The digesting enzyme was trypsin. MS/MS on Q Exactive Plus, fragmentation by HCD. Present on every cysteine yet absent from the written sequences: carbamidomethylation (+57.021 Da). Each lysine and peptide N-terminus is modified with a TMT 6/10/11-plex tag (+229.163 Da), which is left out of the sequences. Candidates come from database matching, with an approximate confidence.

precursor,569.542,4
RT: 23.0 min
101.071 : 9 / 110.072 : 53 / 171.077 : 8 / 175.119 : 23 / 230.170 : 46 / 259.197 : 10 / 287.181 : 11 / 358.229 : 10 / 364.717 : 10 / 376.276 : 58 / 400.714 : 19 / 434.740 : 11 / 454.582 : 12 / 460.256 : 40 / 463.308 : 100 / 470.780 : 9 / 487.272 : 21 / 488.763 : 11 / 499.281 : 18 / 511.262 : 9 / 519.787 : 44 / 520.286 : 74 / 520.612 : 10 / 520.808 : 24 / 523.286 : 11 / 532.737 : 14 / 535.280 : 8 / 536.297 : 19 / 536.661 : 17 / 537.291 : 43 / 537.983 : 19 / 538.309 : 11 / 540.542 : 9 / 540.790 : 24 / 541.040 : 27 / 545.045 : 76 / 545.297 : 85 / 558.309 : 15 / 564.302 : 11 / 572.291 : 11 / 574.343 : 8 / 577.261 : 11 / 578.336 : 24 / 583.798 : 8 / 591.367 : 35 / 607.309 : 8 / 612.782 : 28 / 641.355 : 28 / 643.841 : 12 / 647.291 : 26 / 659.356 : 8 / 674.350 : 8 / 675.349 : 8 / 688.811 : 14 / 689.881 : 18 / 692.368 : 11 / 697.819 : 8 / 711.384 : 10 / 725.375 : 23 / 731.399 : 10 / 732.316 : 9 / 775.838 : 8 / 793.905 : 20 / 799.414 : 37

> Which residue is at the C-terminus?
Lysine, symbol K.

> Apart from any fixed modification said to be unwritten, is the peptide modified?
Yes, record phosphorylation on T6.

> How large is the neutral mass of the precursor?
Computed: 2274.139 Da. Method: (m/z − 1.00728) × 4.

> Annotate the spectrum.
y1+ 376.28, y2+ 463.31, y3+ 591.37, y4++ 364.72, y8++ 641.36, y9++ 689.88, y9+++ 460.26, b1+ 358.23, b2+ 487.27, b3+ 558.31, b4+ 659.36, y3-NH3+ 574.34, y3-H2O++ 287.18, y10-H3PO4++ 731.40, b6-H3PO4+ 799.41, b10-H3PO4++ 643.84, b11-H3PO4++ 725.38, b12-H3PO4++ 793.91, prec-H3PO4++++ 545.05, imm. Q 101.07, imm. H 110.07, cleaved tag 230.17, prec-H3PO4++++ isotope 545.30

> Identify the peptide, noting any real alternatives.
QEATGT(+79.97)PPRHYHQSK
Confidence: 0.98